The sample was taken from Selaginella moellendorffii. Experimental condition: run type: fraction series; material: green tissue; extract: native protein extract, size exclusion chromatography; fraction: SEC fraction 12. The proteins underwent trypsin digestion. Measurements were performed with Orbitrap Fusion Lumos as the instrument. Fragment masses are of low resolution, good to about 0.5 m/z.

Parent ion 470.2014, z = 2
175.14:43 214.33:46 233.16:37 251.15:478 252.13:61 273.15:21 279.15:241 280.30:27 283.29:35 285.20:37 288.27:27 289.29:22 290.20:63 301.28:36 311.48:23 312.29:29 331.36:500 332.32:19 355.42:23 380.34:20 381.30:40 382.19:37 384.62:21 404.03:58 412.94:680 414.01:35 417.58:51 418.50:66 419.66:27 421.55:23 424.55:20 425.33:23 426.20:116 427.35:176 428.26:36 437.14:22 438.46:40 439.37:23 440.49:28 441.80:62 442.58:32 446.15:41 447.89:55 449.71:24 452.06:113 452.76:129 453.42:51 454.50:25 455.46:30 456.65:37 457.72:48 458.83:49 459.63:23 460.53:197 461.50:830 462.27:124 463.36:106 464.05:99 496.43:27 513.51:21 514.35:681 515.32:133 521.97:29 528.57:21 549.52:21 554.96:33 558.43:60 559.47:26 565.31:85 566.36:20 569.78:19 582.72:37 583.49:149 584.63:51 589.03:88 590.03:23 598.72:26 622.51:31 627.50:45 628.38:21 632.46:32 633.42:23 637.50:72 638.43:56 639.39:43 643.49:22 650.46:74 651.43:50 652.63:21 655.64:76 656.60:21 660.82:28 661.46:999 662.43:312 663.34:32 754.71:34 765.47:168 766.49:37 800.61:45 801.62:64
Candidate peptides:
1) DYFSHDR, probability 99%
Error: +0.0 ppm
Share of listed intensity explained: 60%
Bond coverage: 6 of 6
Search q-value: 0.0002
Precursor neutral mass: 938.388 Da
Fragment ions:
mz,ion
251.15,a2+
279.15,b2+
290.20,y2+
331.36,y5++
412.94,y6++
426.20,b3+
427.35,y3+
428.26,y3+ isotope
461.50,precursor-H2O++
514.35,y4+
515.32,y4+ isotope
650.46,b5+
661.46,y5+
662.43,y5+ isotope
765.47,b6+
766.49,b6+ isotope